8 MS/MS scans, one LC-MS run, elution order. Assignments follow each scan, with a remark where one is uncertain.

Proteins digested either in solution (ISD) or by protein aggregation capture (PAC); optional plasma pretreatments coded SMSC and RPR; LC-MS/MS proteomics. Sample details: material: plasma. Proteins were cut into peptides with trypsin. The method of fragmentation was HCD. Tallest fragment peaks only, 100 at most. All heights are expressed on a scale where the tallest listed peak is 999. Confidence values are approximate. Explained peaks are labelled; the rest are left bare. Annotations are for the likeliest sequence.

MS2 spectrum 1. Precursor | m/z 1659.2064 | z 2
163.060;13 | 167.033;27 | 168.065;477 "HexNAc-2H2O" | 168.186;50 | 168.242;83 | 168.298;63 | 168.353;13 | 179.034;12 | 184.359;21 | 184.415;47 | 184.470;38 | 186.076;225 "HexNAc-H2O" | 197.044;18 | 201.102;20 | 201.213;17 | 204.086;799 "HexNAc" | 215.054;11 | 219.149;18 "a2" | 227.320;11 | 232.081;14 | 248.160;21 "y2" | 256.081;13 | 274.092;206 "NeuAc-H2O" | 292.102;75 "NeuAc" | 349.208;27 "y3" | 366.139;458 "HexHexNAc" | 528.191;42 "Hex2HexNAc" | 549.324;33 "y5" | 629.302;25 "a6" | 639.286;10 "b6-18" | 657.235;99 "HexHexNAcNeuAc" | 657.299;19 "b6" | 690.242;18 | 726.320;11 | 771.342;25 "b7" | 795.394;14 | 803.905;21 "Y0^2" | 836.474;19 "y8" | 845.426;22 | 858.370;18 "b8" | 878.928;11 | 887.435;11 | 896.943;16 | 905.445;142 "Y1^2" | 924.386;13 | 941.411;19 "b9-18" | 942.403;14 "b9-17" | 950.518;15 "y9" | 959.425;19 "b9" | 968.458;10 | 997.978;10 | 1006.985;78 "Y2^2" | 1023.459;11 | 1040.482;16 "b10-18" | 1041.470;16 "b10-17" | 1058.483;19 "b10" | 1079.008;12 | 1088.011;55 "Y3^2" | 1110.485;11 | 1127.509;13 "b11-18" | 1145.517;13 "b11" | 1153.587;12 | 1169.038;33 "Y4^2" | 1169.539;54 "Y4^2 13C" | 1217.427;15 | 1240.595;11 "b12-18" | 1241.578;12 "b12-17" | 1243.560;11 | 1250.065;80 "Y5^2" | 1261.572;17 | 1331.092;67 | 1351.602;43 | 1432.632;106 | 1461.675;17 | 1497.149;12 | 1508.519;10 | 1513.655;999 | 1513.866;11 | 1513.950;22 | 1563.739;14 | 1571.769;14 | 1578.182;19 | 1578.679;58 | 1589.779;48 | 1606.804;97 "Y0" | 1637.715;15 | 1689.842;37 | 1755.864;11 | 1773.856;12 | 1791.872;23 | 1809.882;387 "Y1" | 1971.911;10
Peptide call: FVEGSHN[Glycan:HexNAc3Hex5NeuAc1]STVSLTTK [90%]
Elemental formula: C134H217N23O73 | Backbone bonds with an ion: 8 of 14

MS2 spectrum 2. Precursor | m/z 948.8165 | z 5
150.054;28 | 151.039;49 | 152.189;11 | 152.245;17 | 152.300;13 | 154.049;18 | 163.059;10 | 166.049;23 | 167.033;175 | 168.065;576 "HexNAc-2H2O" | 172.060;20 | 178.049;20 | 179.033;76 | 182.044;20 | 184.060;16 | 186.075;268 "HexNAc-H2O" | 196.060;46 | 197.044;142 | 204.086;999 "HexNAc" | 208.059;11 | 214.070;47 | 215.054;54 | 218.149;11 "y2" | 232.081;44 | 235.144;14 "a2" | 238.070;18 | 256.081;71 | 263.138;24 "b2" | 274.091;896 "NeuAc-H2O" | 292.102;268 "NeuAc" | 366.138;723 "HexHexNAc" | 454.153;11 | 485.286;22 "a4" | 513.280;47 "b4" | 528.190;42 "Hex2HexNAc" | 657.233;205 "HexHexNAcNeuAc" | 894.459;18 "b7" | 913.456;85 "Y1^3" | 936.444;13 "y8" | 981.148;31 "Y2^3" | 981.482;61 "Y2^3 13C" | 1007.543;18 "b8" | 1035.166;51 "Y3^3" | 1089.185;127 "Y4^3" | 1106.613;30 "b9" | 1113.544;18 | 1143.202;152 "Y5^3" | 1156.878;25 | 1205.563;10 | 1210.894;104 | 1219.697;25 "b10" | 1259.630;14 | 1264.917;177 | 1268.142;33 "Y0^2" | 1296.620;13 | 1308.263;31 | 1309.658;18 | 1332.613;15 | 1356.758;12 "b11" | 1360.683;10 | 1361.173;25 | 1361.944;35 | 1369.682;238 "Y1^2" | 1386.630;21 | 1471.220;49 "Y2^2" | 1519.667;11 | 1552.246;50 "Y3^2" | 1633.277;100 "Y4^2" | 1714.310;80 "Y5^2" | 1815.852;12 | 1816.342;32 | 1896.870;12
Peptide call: VYIHPFHLVIHN[Glycan:HexNAc4Hex5NeuAc2]ESTC[Carbamidomethyl]EQLAK [90%]
Elemental formula: C199H311N37O93S | Backbone bonds with an ion: 9 of 20

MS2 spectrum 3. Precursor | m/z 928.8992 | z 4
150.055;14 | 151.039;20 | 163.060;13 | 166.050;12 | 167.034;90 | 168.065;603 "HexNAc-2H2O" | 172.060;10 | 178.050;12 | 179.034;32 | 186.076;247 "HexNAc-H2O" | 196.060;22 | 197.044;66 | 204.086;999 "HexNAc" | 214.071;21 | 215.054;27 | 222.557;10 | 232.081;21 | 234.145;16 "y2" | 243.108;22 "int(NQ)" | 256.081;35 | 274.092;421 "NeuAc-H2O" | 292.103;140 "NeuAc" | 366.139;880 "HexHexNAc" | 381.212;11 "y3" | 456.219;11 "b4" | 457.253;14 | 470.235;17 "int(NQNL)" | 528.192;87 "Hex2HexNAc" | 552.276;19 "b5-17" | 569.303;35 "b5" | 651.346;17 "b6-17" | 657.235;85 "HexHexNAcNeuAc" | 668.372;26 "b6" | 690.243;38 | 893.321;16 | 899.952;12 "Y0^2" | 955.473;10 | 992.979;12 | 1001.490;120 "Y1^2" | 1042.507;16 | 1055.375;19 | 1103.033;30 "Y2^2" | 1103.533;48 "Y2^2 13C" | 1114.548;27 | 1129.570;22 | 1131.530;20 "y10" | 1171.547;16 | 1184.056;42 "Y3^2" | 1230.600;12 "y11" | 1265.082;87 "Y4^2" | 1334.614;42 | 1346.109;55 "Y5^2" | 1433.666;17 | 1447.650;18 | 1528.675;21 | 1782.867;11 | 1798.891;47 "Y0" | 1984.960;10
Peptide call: VNQNLVYESGSLN[Glycan:HexNAc4Hex5NeuAc1]FSK [90%]
Elemental formula: C152H242N26O80 | Backbone bonds with an ion: 5 of 15

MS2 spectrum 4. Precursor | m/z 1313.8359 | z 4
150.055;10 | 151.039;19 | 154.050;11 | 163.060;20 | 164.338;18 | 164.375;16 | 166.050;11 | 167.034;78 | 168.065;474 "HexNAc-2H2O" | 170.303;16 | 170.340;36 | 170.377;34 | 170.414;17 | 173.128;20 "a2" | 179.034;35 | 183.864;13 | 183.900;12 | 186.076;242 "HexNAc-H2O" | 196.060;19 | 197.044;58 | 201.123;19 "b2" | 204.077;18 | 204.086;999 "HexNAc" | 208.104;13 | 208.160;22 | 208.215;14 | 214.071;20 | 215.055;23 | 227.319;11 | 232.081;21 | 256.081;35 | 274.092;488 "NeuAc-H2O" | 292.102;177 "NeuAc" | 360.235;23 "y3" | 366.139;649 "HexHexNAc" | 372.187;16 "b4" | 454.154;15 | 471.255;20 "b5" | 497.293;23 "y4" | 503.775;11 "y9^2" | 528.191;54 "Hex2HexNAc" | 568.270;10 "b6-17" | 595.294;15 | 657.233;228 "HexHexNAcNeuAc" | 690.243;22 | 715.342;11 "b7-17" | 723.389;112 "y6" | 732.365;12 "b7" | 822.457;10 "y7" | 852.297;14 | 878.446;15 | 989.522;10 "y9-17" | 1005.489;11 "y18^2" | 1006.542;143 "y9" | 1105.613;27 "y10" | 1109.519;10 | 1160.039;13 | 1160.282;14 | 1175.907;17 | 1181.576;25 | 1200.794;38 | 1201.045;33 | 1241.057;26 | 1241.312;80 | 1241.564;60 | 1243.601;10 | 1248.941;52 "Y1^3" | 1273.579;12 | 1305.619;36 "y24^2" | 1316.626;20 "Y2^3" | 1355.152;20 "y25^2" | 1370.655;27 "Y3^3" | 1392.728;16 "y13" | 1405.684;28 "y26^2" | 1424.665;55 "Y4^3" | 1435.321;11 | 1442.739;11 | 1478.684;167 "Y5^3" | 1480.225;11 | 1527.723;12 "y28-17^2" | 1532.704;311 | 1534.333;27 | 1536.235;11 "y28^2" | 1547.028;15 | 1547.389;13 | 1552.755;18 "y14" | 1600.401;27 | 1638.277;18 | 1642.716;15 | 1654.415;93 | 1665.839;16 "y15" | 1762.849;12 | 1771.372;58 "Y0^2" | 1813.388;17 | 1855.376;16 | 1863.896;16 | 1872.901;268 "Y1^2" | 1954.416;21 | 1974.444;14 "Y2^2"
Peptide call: SLGNVN[Glycan:HexNAc3Hex5NeuAc1]FTVSAEALESQELC[Carbamidomethyl]GTEVPSVPEHGRK [90%]
Elemental formula: C215H347N47O102S | Backbone bonds with an ion: 16 of 32

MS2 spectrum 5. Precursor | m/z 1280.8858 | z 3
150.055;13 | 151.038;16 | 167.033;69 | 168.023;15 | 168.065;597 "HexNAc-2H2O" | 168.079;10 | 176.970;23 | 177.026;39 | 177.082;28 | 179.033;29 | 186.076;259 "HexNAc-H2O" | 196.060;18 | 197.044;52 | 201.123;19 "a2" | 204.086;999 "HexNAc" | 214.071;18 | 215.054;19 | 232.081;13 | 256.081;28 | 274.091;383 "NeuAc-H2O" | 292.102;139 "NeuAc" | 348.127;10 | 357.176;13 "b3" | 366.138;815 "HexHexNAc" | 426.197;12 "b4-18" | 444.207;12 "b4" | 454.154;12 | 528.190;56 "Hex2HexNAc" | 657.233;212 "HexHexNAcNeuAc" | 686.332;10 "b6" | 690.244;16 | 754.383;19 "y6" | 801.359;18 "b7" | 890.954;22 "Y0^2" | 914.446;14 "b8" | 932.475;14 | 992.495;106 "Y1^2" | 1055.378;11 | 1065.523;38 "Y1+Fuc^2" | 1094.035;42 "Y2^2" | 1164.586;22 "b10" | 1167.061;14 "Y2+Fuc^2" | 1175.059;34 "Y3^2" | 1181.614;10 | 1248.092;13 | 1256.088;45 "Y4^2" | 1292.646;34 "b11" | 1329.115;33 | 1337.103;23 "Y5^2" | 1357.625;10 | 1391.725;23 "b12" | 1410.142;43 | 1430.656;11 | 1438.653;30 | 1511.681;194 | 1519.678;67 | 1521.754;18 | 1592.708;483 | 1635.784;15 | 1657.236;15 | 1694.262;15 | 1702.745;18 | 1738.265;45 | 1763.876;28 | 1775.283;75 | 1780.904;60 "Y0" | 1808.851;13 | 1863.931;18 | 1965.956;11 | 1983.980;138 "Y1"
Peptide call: DLQSLEDILHQVEN[Glycan:HexNAc4Hex5Fuc1NeuAc1]K [90%]
Elemental formula: C155H254N26O85 | Backbone bonds with an ion: 9 of 14

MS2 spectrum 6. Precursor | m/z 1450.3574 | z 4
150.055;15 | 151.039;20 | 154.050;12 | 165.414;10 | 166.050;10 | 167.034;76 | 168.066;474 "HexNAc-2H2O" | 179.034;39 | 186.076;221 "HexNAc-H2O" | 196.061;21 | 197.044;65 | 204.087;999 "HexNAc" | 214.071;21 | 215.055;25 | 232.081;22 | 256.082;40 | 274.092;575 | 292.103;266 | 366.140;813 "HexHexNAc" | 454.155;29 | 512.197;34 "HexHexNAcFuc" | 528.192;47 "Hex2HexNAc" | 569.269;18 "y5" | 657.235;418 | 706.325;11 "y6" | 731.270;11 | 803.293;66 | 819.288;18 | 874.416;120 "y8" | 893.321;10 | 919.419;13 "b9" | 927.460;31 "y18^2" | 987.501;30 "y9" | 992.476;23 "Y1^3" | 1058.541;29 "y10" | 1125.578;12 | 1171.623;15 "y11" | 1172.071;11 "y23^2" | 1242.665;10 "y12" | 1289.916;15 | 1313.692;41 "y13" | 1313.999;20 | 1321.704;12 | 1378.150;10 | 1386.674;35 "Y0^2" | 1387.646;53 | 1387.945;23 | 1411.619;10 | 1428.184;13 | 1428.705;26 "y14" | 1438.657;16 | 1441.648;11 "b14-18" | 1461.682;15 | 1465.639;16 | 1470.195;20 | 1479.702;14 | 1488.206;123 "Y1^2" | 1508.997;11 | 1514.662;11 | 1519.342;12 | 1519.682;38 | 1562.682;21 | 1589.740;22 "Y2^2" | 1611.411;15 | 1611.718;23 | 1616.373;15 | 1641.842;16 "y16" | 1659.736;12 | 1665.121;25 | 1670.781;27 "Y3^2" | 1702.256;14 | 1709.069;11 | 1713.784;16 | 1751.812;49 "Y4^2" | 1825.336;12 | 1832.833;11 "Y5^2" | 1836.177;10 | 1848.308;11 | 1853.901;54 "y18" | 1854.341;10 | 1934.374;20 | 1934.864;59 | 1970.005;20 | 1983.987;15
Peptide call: NISDGFDGIPDNVDAALALPAHSYSGR, glycosylated (about 3026 Da of glycan, composition uncertain) [90%]

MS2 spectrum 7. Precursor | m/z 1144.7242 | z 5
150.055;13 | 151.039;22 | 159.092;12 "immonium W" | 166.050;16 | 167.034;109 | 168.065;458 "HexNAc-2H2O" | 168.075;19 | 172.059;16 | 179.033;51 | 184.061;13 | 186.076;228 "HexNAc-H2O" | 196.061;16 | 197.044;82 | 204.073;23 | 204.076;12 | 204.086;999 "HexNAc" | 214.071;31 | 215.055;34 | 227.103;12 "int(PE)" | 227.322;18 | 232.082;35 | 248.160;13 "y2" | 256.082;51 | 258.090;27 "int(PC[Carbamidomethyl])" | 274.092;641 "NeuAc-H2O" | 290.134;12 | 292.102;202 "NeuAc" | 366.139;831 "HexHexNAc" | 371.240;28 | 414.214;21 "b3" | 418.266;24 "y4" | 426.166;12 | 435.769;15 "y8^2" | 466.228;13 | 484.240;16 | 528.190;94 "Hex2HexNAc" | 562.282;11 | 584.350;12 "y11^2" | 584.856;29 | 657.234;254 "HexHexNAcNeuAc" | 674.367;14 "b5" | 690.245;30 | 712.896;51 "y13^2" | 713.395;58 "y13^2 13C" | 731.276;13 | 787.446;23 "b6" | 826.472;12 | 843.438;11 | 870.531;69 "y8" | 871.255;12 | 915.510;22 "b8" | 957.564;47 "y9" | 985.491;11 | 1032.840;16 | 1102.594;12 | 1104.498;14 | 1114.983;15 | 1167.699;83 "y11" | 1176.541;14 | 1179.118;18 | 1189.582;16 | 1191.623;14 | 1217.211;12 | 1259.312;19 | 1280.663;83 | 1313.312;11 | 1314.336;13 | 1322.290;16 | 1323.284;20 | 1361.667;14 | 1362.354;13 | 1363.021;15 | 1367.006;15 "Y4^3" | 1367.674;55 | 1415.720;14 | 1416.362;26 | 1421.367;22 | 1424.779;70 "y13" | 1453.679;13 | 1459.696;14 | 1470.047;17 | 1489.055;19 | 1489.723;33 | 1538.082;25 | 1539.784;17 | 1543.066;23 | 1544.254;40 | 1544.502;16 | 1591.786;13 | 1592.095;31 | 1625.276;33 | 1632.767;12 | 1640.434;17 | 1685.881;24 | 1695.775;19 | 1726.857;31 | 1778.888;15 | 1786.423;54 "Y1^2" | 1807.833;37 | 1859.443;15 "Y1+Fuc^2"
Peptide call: LYHFLLGAWSLN[Glycan:HexNAc4Hex5Fuc1NeuAc2]ATELDPC[Carbamidomethyl]PLSPELLGLTK [90%]
Elemental formula: C247H388N42O109S | Backbone bonds with an ion: 10 of 29

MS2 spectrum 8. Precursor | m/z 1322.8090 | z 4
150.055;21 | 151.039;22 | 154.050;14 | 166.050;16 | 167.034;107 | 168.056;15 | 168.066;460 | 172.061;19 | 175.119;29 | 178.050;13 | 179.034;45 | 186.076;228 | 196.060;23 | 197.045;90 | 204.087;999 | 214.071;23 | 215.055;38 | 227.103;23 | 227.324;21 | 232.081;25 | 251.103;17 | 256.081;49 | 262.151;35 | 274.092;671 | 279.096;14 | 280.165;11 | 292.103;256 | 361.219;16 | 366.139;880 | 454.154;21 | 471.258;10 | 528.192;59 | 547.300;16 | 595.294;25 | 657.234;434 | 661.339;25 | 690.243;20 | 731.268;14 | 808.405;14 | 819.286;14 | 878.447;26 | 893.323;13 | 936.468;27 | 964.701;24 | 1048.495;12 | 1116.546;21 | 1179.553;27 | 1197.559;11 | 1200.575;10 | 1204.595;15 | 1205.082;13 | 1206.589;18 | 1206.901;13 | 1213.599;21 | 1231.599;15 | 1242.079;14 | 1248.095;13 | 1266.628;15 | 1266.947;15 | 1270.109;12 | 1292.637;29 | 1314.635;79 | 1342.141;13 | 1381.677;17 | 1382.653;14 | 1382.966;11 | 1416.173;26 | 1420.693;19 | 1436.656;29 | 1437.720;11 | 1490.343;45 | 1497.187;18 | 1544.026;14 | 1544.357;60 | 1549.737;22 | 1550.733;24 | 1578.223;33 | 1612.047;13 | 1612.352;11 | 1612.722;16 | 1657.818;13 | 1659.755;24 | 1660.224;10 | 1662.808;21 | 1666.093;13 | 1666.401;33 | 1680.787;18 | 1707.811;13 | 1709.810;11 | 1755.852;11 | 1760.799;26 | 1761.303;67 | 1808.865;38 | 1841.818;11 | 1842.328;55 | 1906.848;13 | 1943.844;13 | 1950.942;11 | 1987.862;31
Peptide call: not identified